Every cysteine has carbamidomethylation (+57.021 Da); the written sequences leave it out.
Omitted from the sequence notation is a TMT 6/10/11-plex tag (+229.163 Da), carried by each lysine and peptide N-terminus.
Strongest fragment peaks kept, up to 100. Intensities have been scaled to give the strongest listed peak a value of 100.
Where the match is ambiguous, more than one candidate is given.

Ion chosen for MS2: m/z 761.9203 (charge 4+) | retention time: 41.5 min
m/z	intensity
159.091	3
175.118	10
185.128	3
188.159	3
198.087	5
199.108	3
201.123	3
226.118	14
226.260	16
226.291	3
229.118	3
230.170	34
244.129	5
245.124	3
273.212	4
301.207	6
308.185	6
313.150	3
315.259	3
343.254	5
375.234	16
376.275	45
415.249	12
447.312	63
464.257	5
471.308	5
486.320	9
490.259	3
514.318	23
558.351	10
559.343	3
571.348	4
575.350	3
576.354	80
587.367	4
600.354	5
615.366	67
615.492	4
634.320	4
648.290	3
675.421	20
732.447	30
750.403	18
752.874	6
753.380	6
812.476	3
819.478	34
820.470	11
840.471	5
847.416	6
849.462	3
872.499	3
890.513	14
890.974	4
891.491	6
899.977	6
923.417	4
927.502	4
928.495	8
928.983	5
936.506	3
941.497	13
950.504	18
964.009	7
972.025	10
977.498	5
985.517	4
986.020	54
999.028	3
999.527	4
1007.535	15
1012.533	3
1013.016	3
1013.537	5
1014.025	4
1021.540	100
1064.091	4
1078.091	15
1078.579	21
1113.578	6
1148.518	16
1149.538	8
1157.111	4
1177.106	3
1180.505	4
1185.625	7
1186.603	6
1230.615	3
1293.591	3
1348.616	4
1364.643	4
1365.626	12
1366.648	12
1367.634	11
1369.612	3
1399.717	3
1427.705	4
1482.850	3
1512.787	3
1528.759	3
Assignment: ANVTPQSSSELRPTTTAALASGVEAK [0.99]
Molecular formula: C124[13C]8H224N34[15N]2O45; Matched intensity: 66%; Cleavages seen: 19 of 25; Taxon: Homo sapiens; Precursor neutral mass: 3043.652 Da; Order not fixed by the main ion series: P5-Q6, S8-E10, L11-R12, P13-T15
Fragment assignments: b18²⁺ = 1021.540 | y3 = 576.354 | b4 = 615.366 | y2 = 447.312 | b17²⁺ = 986.020 | y1 = 376.275 | whole tag = 230.170 | y6 = 819.478 | y5 = 732.447 | b3 = 514.318 | y4 = 675.421 | b16²⁺ = 950.504 | b12²⁺ = 750.403 | int PQ = 226.118 | y7 = 890.513 | b16-H2O²⁺ = 941.497 | b2 = 415.249 | a3 = 486.320 | b22²⁺ = 1185.625 | b15²⁺ = 899.977 | b1 = 301.207 | b6 = 840.471 | b17-NH3²⁺ = 977.498 | int TAA = 244.129 | a4 = 587.367 | b21²⁺ = 1157.111 | b15-H2O²⁺ = 890.974 | b7 = 927.502 | a1 = 273.212 | a6 = 812.476 | b10 = 1230.615 | b18-H2O²⁺ = 1012.533 | int AL = 185.128 | b22-NH3²⁺ = 1177.106 | b18-NH3²⁺ = 1013.016 | int VE = 229.118 | int VT = 201.123 | int PQS = 313.150 | int TP = 199.108 | y7-H2O = 872.499

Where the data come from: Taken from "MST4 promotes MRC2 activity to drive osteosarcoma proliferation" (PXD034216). The sample under study is from Homo sapiens. Conditions of this sample: strain: SaOS-2; material: osteosarcoma cells; tmt mix: MST4 overexpression and empty vector control, three replicates each. Enzyme: trypsin. Note that the data were acquired on Orbitrap Fusion with HCD fragmentation.